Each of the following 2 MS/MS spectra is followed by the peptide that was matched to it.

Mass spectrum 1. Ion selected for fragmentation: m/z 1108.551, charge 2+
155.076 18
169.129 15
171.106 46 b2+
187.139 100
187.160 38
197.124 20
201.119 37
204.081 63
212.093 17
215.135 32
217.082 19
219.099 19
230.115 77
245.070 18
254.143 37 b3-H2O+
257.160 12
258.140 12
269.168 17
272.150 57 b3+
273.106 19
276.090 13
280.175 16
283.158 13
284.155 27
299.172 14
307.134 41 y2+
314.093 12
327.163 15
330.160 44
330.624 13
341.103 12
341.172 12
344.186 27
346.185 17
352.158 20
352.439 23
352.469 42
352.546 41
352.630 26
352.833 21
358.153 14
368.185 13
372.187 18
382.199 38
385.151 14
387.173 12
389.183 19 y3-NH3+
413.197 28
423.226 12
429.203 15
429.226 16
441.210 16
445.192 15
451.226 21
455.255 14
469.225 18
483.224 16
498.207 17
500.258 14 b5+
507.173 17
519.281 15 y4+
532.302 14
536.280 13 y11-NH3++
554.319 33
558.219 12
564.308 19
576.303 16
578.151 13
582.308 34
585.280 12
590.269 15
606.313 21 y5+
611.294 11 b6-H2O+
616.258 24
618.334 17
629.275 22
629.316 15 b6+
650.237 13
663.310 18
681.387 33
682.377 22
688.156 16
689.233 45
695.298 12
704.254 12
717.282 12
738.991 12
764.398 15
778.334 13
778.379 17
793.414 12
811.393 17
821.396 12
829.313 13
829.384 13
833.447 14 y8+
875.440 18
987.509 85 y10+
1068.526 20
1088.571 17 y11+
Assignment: AVTLDESGGGLQTPGGGLSLVC[Carbamidomethyl]K
Estimated confidence: highly likely, 90%
Elemental formula: C93H158N26O34S
Observed mass: 2215.087 Da

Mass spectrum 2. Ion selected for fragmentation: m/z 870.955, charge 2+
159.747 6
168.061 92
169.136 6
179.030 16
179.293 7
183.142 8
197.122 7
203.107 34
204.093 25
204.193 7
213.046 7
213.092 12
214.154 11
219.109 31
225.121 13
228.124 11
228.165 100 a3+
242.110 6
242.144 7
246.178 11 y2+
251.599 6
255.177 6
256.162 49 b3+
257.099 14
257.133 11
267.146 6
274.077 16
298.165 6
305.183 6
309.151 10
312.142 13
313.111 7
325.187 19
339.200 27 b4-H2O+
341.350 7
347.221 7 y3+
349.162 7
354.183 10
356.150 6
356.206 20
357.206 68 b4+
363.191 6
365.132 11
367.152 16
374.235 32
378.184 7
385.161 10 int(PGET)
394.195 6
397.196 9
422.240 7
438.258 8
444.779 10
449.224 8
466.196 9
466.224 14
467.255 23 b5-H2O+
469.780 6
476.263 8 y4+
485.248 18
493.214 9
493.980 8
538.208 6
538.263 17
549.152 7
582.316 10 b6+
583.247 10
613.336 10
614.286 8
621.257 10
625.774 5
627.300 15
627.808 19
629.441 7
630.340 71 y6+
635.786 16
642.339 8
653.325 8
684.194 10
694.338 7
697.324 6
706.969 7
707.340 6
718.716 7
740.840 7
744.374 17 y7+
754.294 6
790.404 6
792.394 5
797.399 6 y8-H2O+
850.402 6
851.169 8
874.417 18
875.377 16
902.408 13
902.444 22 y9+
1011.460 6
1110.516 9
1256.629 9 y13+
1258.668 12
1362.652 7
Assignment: AALTQPASVSANPGETVK
Estimated confidence: almost certain, 99%
Elemental formula: C74H125N21O27
Observed mass: 1739.895 Da

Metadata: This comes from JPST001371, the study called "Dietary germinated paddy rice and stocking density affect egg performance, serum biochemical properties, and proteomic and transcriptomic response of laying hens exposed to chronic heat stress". Source organism: Gallus gallus. Laying hens under chronic cyclic heat stress were raised at low or high stocking density and fed diets with 0, 74 or 148 g/kg germinated paddy rice in a 2 × 3 factorial design. Serum was sampled at 0, 7 and 14 weeks and analysed by shotgun proteomics to find proteins responding to density and diet. Proteins were subjected to digestion with trypsin.